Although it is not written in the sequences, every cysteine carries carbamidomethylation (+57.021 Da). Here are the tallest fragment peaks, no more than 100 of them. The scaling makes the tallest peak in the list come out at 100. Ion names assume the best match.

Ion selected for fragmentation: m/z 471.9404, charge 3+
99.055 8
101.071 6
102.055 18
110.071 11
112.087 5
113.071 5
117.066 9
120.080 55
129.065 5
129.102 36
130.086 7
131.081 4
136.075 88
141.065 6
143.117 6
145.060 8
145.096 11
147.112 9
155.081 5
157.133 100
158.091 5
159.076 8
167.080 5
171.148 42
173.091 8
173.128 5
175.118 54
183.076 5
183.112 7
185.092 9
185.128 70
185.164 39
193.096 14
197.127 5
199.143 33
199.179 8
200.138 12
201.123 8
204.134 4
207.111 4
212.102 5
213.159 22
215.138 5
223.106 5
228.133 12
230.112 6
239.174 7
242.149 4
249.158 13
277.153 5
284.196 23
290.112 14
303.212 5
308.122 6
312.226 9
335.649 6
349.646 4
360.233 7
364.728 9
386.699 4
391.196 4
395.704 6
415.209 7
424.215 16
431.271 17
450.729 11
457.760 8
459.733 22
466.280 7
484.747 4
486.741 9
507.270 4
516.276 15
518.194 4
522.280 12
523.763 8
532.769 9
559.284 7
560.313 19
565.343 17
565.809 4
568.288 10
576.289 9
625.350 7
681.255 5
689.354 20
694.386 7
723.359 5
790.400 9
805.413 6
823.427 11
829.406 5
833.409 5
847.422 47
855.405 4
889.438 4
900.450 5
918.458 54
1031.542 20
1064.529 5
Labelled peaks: 101.071 [int. AG-CO], 102.055 [immonium E], 112.087 [immonium R-NH3], 129.065 [int. AG], 131.081 [int. GT-CO], 141.065 [int. GT-H2O], 157.133 [a2], 158.091 [y1-NH3], 159.076 [int. GT], 171.148 [int. VV-CO], 175.118 [y1], 185.128 [b2], 185.164 [int. LV-CO], 199.143 [int. VV], 212.102 [int. AGT-H2O], 213.159 [int. LV], 230.112 [int. AGT], 242.149 [int. LAG], 284.196 [b3], 303.212 [y2], 312.226 [int. LVV], 360.233 [y3], 386.699 [y7-H2O^2+], 395.704 [y7^2+], 415.209 [y8-H2O^2+], 424.215 [y8^2+], 431.271 [y4], 450.729 [y9-H2O^2+], 459.733 [y9^2+], 507.270 [y10-H2O^2+], 516.276 [y10^2+], 560.313 [y5], 565.809 [y11^2+], 689.354 [y6], 790.400 [y7], 829.406 [y8-H2O], 847.422 [y8], 900.450 [y9-H2O], 918.458 [y9], 1031.542 [y10]
Assignment: ALVVLAGTEEAGKR
Estimated confidence: 0.99
Chemical formula: C61H108N18O20; Monoisotopic mass: 1412.7987 Da; Share of listed intensity explained: 56%; Taxon: Phaeodactylum tricornutum; Order not fixed by the main ion series: A1-L2

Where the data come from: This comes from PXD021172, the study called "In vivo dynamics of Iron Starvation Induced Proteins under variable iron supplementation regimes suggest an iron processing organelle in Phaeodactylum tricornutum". Sample organism: Phaeodactylum tricornutum. Sample details: material: cells. The enzyme used for digestion was trypsin. MS used: Q Exactive Plus.